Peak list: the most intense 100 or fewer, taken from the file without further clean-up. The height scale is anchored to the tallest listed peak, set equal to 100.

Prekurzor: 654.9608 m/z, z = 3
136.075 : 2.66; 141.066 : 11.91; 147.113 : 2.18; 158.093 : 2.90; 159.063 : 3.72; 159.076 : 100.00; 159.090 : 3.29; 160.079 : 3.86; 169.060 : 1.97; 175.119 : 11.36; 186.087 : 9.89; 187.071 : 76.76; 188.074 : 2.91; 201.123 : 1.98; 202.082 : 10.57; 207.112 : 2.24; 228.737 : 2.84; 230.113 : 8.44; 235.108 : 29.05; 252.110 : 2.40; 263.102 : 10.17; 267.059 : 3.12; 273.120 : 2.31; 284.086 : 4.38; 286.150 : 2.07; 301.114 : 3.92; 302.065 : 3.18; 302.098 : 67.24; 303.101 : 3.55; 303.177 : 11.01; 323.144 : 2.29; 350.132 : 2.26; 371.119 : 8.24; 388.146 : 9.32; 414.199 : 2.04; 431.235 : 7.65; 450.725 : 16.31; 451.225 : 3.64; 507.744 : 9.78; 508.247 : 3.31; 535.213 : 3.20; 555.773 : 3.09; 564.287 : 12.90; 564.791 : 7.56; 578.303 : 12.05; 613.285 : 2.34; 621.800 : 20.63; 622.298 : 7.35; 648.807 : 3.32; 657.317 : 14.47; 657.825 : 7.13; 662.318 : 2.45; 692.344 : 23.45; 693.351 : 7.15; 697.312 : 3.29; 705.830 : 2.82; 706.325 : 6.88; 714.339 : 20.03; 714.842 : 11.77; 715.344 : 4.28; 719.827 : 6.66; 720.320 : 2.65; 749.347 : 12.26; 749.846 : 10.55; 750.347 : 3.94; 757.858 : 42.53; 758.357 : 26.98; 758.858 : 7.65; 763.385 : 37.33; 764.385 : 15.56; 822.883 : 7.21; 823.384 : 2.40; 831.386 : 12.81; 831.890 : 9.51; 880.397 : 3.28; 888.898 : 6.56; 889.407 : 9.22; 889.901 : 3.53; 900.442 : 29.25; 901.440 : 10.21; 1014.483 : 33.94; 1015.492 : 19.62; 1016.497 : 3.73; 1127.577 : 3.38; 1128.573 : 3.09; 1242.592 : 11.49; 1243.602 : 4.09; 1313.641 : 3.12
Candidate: DADFSNADINHANFQGAR (high, 99%)
Modifications: none
Molecular formula: C82H119N27O30
Monoisotopic mass: 1961.8616 Da
Precursor mass error: -0.5 ppm
Bond coverage: 15 of 17
From protein: Pentapeptide repeats containing protein (CCNA_01968, A0A0H3CAS8)
Species: Caulobacter vibrioides
Precursor neutral mass: 1961.861 Da
Interpreted peaks: 158.093 y1-17; 159.076 a2; 160.079 a2 M+1; 169.060 b2-18; 175.119 y1; 186.087 internal-NA; 187.071 b2; 188.074 b2 M+1; 202.082 internal-SN; 207.112 internal-FS-28; 235.108 internal-FS; 252.110 internal-NH; 263.102 internal-DF; 273.120 internal-SNA; 284.086 b3-18; 286.150 y3-17; 301.114 internal-NAD; 302.098 b3; 303.101 b3 M+1; 303.177 y3; 323.144 internal-NHA; 350.132 internal-DFS; 388.146 internal-SNAD; 414.199 internal-NADI; 431.235 y4; 450.725 y8^2+; 451.225 y8^2+ M+1; 507.744 y9^2+; 508.247 y9^2+ M+1; 555.773 y10-17^2+; 564.287 y10^2+; 564.791 y10^2+ M+1; 578.303 y5; 613.285 y11-17^2+; 621.800 y11^2+; 622.298 y11^2+ M+1; 648.807 y12-17^2+; 657.317 y12^2+; 692.344 y6; 693.351 y6 M+1; 705.830 y13-17^2+; 714.339 y13^2+; 714.842 y13^2+ M+1; 715.344 y13^2+ M+2; 749.347 y14-17^2+; 749.846 y14-17^2+ M+1; 750.347 y14-17^2+ M+2; 757.858 y14^2+; 758.357 y14^2+ M+1; 758.858 y14^2+ M+2; 763.385 y7; 764.385 y7 M+1; 822.883 y15-17^2+; 823.384 y15-17^2+ M+1; 831.386 y15^2+; 831.890 y15^2+ M+1; 880.397 y16-17^2+; 888.898 y16^2+; 889.407 y16^2+ M+1; 900.442 y8; 901.440 y8 M+1; 1014.483 y9; 1015.492 y9 M+1; 1016.497 y9 M+2; 1127.577 y10; 1128.573 y10 M+1; 1242.592 y11; 1243.602 y11 M+1; 1313.641 y12

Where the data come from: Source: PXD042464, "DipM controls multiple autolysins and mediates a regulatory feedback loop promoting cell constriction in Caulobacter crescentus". The sample was taken from Caulobacter vibrioides. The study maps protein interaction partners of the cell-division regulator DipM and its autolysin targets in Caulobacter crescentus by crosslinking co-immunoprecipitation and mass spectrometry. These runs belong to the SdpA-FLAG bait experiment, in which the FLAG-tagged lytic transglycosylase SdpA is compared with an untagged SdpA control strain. Formaldehyde-crosslinked cells grown in M2G with xylose were lysed (French press, Triton X-100), anti-FLAG magnetic bead pull-down, on-bead trypsin digestion, C18 cleanup, LC-MS/MS on Q Exactive Plus. Experimental condition: strain: NA1000 derivative; material: cells; extract: anti-FLAG co-immunoprecipitation after formaldehyde crosslinking. Digestion: trypsin. Instrument and fragmentation method: Q Exactive Plus, HCD.